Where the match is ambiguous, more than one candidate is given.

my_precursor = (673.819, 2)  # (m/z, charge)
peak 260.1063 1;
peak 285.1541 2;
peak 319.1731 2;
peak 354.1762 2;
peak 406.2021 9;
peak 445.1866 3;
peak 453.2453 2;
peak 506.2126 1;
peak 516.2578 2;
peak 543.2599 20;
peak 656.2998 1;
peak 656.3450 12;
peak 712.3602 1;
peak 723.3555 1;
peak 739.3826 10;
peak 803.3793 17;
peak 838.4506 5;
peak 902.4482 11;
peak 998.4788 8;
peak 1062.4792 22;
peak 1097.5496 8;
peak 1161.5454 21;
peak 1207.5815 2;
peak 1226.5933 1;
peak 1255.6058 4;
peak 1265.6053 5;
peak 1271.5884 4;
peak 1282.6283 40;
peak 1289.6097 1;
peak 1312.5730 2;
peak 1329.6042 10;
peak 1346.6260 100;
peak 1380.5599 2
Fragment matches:
m/z 319.17: y3 +GSR
m/z 406.20: y4 +S
m/z 543.26: y5 +H
m/z 656.35: y6 +I
m/z 803.38: y7 +M[Oxidation]
m/z 902.45: y8 +V
m/z 1062.48: y9 +C[Carbamidomethyl]
m/z 1161.55: y10 +V
m/z 1289.61: y11 +Q
m/z 285.15: b3 +GQV
m/z 445.19: b4 +C[Carbamidomethyl]
m/z 739.38: y7-CH4SO
m/z 838.45: y8-CH4SO
m/z 998.48: y9-CH4SO
m/z 1097.55: y10-CH4SO
m/z 1271.59: y11-H2O
m/z 1346.63: prec
Best candidate: GQVC[Carbamidomethyl]VM[Oxidation]IHSGSR - 0.99
Modifications: carbamidomethylation on C4 and oxidation on M6
Calculated mass: 1345.6231 Da
Explained intensity: 77%
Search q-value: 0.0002
Protein: RNA-splicing ligase RtcB homolog (Rtcb, Q99LF4)
Organism: Mus musculus
Order taken from the database: G10-R12

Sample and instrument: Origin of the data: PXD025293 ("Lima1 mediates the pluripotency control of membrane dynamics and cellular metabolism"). The sample was sourced from Mus musculus. Sample details: treatment: proximity-dependent biotinylation of Lima1 interactors; extract: anti-biotin antibody enrichment of biotinylated peptides. The sample was digested using trypsin. MS/MS acquired on timsTOF Pro. Fragment m/z values are singly charged equivalents where a charge could be assigned, and as recorded otherwise.